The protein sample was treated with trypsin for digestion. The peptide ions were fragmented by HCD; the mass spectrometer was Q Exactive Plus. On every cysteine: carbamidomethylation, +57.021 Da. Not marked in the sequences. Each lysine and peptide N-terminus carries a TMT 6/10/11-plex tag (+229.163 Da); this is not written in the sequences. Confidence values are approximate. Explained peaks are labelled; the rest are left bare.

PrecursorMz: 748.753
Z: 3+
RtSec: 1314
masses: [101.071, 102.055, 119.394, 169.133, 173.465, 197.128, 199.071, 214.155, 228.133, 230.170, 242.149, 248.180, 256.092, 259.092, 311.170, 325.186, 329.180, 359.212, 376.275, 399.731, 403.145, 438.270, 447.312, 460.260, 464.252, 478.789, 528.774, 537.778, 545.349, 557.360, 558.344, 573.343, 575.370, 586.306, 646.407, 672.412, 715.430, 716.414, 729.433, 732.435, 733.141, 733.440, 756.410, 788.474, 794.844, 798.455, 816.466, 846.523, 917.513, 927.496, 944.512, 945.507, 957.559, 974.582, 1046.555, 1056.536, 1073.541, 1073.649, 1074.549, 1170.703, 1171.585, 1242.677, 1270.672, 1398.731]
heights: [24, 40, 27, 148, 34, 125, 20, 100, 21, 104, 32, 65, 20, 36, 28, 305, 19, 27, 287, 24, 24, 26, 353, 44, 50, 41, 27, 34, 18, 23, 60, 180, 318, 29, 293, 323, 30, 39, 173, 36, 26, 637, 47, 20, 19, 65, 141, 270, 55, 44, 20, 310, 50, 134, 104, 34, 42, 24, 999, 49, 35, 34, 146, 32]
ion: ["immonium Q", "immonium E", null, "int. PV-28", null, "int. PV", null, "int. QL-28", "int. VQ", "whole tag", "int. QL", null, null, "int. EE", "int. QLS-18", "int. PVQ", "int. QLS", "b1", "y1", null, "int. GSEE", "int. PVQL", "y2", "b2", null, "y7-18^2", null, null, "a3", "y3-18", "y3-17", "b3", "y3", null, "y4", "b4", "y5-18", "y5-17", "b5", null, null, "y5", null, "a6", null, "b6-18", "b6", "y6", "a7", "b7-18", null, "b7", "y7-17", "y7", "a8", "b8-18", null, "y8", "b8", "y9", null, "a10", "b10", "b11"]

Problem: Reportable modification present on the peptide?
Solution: The answer is no.

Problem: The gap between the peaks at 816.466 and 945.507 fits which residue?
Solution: Here the gap is 129.041, a match for glutamate (E) with its residue mass of 129.043.

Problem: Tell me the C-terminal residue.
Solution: The residue is lysine (K).

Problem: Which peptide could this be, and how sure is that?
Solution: ETLVGSEEPVQLSAQAK [confident]

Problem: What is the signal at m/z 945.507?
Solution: Ion: b7. m/z: 945.507. Corresponds to the first 7 residues (ETLVGSE), charge 1+.

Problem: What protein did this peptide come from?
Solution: Mitochondrial aspartate-glutamate transporter AGC1 (CTHT_0052990, G0SDU1, Chaetomium thermophilum), residues 15 to 31.

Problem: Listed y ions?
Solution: y1, y2, y3, y4, y5, y6, y7, y8 and y9.

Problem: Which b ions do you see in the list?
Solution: b1, b2, b3, b4, b5, b6, b7, b8, b10 and b11.